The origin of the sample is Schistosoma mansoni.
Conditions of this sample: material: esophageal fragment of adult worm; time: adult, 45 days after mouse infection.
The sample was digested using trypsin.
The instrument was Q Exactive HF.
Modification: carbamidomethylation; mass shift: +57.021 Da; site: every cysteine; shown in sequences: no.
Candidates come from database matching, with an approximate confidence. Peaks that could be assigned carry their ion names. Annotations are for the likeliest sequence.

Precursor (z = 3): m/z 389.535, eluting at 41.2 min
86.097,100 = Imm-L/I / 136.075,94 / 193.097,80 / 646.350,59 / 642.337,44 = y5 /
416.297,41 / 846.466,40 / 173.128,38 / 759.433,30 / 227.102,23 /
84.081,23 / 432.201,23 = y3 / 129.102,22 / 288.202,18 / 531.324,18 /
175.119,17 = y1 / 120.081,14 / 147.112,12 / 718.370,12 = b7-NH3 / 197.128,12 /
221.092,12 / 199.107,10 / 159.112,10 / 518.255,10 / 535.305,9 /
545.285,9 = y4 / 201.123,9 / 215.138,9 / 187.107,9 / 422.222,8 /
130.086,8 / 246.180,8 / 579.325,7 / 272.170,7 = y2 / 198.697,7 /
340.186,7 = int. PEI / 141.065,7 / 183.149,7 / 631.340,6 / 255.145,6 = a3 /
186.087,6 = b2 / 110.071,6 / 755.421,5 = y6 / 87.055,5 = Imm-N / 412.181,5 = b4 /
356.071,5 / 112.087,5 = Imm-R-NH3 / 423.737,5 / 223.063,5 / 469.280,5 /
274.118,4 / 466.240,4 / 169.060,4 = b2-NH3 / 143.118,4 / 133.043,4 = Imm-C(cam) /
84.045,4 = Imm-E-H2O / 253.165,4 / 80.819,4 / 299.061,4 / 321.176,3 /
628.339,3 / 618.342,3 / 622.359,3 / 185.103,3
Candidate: ANPEIPICPR, almost certain
Elemental formula: C50H83N15O15S
Theoretical neutral mass: 1165.5914 Da
Matched intensity: 27%
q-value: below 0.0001
Protein match: Alpha-1,4 glucan phosphorylase (A0A3Q0KNL7)
Position in protein: 588-597
Measured neutral mass: 1165.583 Da
Likely also present: GYVSLDDLRK/3 at m/z 389.21, with y1 147.112, b2 221.092, y3 416.297, y4 531.324, y5 646.350, y6 759.433, y7 846.466